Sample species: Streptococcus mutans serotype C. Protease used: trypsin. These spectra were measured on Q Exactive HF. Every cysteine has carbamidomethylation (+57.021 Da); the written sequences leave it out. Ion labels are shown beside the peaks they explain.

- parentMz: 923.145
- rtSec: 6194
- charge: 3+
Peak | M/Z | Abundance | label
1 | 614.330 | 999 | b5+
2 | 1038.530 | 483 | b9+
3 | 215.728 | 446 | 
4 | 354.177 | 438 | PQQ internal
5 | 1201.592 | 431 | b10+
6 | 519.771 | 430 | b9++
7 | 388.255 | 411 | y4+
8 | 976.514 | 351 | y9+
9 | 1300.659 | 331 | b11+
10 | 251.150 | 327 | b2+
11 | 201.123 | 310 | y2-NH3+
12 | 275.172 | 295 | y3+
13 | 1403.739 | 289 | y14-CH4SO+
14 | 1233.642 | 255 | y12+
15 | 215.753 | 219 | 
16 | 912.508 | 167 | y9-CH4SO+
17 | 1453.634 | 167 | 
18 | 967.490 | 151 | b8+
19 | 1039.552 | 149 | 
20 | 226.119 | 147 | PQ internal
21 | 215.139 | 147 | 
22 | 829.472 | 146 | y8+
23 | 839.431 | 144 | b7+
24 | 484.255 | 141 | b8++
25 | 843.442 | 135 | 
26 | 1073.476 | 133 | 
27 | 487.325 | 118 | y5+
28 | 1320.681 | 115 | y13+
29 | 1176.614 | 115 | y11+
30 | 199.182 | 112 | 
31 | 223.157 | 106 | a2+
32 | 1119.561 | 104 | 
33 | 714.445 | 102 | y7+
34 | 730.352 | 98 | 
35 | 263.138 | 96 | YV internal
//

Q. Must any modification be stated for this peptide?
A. Yes, the peptide is modified: oxidation on M17.

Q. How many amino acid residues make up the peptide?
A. Number of residues: 25.

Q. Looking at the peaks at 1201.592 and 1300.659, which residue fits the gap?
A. The gap comes to 99.067. The residue that fits is valine (V), residue mass 99.068.

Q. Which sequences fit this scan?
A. HISYLPQQAYVFSGSIM(ox)DNLVLGAK, probability 99%

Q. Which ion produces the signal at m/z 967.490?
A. The identity of the m/z 967.490 peak is b8+: the first 8 residues (HISYLPQQ), charge 1+.

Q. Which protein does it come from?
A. Peptide cleavage/export ABC transporter (IGS65_006450, A0AAX1K0V4), residues 603 to 627.

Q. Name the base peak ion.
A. At m/z 614.330 the ion is b5+, which denotes the first 5 residues (HISYL), charge 1+.

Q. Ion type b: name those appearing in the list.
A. b2, b5, b7, b8, b9, b10 and b11.